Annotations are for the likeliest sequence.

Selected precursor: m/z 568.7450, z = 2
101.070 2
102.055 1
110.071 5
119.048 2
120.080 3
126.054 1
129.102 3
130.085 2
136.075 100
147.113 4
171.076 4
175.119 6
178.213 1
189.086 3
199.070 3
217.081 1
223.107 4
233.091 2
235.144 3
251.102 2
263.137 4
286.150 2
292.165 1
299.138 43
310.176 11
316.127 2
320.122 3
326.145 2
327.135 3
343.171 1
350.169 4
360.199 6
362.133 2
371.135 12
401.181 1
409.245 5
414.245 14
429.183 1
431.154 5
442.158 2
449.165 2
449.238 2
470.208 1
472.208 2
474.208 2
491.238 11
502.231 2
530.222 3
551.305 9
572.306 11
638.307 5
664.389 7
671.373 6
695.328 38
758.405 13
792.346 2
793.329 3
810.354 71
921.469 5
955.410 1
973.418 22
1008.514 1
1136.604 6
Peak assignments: y1 at 175.119, y3 at 360.199, y4 at 491.238, y5 at 638.307, y6 at 695.328, y7 at 810.354, y8 at 973.418, b2 at 327.135, b3 at 442.158, y2-NH3 at 286.150, y3-NH3 at 343.171, y4-NH3 at 474.208, y7-H2O at 792.346, y7-NH3 at 793.329, y8-H2O at 955.410, a2 at 299.138, internal DGF at 320.122, imm(Q) at 101.070, imm(F) at 120.080, imm(Y) at 136.075
Peptide matches: {"YYDGFMGQR": "near certain"}
Mods: none
Elemental formula: C51H69N13O15S
Calculated monoisotopic mass: 1135.4757 Da
Error: -0.2 ppm
Explained intensity: 65%
Bond coverage: 7 of 8
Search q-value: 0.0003
Observed mass: 1135.475 Da
Residues whose order the peaks leave open: G7-Q8

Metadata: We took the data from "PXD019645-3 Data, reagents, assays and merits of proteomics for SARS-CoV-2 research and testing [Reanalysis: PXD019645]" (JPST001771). The sample: material: cells. Proteins were digested with trypsin. The instrument used was Orbitrap Fusion Lumos.